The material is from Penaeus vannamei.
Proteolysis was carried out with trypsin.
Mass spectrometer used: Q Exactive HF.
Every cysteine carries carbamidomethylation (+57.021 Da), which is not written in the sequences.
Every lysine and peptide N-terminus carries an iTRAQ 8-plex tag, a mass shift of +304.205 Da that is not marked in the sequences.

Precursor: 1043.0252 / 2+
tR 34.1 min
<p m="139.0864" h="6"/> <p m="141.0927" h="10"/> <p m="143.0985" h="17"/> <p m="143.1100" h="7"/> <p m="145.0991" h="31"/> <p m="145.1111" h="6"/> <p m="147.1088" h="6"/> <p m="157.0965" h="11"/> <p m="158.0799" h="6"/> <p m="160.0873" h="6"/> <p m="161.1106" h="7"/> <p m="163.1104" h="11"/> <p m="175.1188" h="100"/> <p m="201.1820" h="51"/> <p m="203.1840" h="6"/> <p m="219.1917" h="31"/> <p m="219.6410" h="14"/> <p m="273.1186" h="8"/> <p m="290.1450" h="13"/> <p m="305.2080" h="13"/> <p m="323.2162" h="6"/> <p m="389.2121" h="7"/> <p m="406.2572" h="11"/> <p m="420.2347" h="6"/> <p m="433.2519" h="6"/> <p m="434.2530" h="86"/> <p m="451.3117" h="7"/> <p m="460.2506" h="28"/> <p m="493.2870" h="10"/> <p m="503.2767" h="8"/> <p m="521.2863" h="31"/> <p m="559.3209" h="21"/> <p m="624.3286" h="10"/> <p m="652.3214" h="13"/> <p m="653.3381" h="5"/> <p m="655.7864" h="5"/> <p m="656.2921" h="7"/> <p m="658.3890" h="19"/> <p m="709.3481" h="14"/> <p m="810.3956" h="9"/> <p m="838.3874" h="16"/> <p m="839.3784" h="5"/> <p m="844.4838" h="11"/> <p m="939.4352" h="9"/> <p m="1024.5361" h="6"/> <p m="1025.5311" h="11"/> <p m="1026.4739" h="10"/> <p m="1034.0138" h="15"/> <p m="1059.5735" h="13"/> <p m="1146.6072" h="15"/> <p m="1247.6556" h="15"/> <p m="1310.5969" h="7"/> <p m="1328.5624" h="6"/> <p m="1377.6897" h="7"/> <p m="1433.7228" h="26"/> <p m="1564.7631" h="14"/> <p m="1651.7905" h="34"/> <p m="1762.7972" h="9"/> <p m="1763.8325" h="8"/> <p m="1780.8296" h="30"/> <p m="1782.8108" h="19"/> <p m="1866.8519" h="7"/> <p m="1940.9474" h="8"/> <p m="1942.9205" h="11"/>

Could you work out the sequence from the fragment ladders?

Since the precursor at m/z 1043.0252 has charge 2+, its neutral mass is 2084.036 Da.

y-ion series, C-terminus onward, starting at 19.018 (water plus a proton):
y1 175.1188: +156.1010 = R
y2 290.1450: +115.0262 = D
y3 389.2121: +99.0671 = V
y4 460.2506: +71.0385 = A
y5 559.3209: +99.0703 = V
y6 658.3890: +99.0681 = V
y 844.4838: +186.0948 = a gap that could be W, or S + V
y 1059.5735: +215.0897 = a gap that could be N + T, or Q + S
y 1146.6072: +87.0337 = S
y 1247.6556: +101.0484 = T
y 1433.7228: +186.0672 = a gap that could be W, or A + D, or E + G
y 1564.7631: +131.0403 = M
y 1651.7905: +87.0274 = S
What remains between the final y ion and the whole peptide (MH+)? 433.25 = E with the terminal +304.21

b series (read from the N-terminus; start 1.007, a proton):
b1 434.2530: +433.2457 = E with the terminal +304.21
b2 521.2863: +87.0333 = S
b3 652.3214: +131.0351 = M
b4 709.3481: +57.0267 = G
b5 838.3874: +129.0393 = E
b6 939.4352: +101.0478 = T
b7 1026.4739: +87.0387 = S

Putting the steps together: ESMGETS[215.0897][186.0948]VVAVDR. This is not a full sequence.

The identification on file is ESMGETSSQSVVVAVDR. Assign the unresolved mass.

215.0897 = SQ (calculated 215.091)
186.0948 = SV (calculated 186.100)
Its calculated mass is 2084.036 Da, and the precursor gives 2084.036.

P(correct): 0.99
Assignments: 175.12 y1; 290.15 y2; 389.21 y3; 460.25 y4; 559.32 y5; 658.39 y6; 844.48 y8; 1059.57 y10; 1146.61 y11; 1247.66 y12; 624.33 y12++; 1433.72 y14; 1564.76 y15; 1651.79 y16; 434.25 b1; 521.29 b2; 652.32 b3; 709.35 b4; 838.39 b5; 939.44 b6; 1026.47 b7; 273.12 y2-NH3; 503.28 b2-H2O; 1310.60 b10-H2O; 406.26 a1; 493.29 a2; 810.40 a5; 1034.01 parent-H2O++